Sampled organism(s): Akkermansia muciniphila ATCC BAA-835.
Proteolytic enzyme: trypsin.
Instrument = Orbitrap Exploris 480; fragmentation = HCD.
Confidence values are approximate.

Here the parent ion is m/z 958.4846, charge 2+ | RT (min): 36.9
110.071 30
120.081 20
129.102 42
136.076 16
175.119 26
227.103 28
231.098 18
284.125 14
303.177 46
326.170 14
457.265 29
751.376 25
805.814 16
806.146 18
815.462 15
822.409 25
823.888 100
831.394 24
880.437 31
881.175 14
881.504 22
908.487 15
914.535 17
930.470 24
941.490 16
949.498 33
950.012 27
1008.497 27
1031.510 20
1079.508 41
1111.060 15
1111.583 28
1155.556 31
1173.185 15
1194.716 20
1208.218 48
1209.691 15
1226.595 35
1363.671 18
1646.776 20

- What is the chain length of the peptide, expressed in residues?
  It has 17 residues.

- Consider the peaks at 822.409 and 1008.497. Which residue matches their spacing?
  Gap of 186.088 observed, consistent with residue mass 186.079 for tryptophan (W).

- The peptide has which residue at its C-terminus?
  Arginine (R).

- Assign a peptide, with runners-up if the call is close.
  GVLPADHAFWAGLYDQR
Confidence: 0.90
Runners-up: none in contention

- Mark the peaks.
  110.071 is imm H, 120.081 is imm F, 129.102 is a2, 136.076 is imm Y, 175.119 is y1, 284.125 is internal-PAD, 303.177 is y2, 751.376 is y6, 822.409 is y7, 823.888 is y14^2+, 880.437 is y15^2+, 1008.497 is y8, 1155.556 is y9, 1226.595 is y10, 1363.671 is y11, 1646.776 is y14

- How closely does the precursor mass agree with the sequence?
  The mass error is +8.9 ppm, as the calculated m/z is 958.4761.